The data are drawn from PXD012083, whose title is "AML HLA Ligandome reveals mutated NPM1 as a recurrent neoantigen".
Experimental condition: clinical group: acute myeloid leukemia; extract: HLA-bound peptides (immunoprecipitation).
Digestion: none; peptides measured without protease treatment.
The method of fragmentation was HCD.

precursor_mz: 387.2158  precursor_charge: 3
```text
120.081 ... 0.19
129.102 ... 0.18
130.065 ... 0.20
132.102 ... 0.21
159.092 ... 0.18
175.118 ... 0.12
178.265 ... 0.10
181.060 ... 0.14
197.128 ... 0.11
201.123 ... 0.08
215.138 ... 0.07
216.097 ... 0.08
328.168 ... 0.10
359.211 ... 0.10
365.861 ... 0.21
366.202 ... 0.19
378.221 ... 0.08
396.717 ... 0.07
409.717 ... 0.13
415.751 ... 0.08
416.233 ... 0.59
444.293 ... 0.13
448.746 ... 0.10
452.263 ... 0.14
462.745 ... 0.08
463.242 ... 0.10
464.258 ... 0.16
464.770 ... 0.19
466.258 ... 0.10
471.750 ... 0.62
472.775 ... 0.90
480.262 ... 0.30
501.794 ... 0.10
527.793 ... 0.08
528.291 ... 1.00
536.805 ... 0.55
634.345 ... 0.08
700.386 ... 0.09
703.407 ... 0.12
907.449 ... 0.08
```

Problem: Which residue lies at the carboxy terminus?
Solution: The residue is leucine or isoleucine (L/I).

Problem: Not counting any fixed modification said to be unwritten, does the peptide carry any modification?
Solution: No, nothing to report.

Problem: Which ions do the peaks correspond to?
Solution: {"132.102": "y1", "159.092": "Imm-W", "201.123": "y2-H2O", "216.097": "b2", "359.211": "y5^2", "378.221": "b6^2", "415.751": "y6^2", "462.745": "b7-NH3^2", "464.258": "y7-NH3^2", "472.775": "y7^2", "527.793": "y8-H2O^2", "528.291": "y8-NH3^2", "536.805": "y8^2", "700.386": "y5-NH3"}

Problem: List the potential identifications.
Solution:
#1 SQNLRRWSL (confidence 99%)

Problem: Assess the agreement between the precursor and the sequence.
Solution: Calculated m/z 387.2159 implies an error of -0.2 ppm.

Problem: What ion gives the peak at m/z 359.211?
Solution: m/z 359.211: y5^2, the last 5 residues (RRWSL), charge 2+.

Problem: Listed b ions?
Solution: b2 and b6.

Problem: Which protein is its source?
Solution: Rab-like protein 3 (RABL3, Q5HYI8), residues 103 to 111.